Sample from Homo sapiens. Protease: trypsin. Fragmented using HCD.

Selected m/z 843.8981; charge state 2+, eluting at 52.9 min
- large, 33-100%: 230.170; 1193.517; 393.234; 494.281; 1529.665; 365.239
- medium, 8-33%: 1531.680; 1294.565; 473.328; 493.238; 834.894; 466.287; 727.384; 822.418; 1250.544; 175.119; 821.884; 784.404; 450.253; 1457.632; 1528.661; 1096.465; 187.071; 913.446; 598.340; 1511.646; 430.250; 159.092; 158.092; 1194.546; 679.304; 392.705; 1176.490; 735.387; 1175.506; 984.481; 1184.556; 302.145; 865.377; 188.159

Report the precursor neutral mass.
Evaluating 2 × (m/z − 1.00728) gives 1685.782 Da.

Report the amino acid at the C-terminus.
Arginine, R.

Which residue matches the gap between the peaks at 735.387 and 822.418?
The peaks are 87.031 apart, matching serine (S) with residue mass 87.032.

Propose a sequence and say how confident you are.
[TMT6plex]-YTPGSSWGESSSGR [99%]

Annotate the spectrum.
mz,ion
175.12,y1
493.24,y5
679.30,y7
865.38,y8
1096.47,y11
1193.52,y12
1294.57,y13
393.23,b1
494.28,b2
735.39,b5
822.42,b6
158.09,y1-NH3
302.15,y3-NH3
1175.51,y12-H2O
1176.49,y12-NH3
365.24,a1
466.29,a2
834.89,prec-H2O++
187.07,int. GE
159.09,immonium W
230.17,cleaved tag